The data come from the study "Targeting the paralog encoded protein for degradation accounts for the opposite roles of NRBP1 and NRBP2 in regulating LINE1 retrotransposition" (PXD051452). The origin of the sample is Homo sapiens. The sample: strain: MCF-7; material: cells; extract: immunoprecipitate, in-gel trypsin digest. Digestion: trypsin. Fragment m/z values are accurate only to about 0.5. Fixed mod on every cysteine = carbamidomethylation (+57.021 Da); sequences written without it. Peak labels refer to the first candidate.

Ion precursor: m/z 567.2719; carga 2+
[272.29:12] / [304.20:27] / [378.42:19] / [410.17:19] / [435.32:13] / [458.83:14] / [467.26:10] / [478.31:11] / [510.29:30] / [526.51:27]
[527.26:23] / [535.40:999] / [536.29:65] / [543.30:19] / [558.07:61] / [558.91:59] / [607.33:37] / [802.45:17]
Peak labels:
- y3 +M(+15.99)RR, 478.31
- y4 +E, 607.33
- y4(2+), 304.20
- b5, 527.26
- b5-NH3, 510.29
Assignment: SLNPDEM(+15.99)RR 0.99
Monoisotopic mass: 1132.5295 Da
Bond coverage: 2 of 8
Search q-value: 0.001
Measured neutral mass: 1132.529 Da
Residues the ladder does not order: S1-D5, M7-R9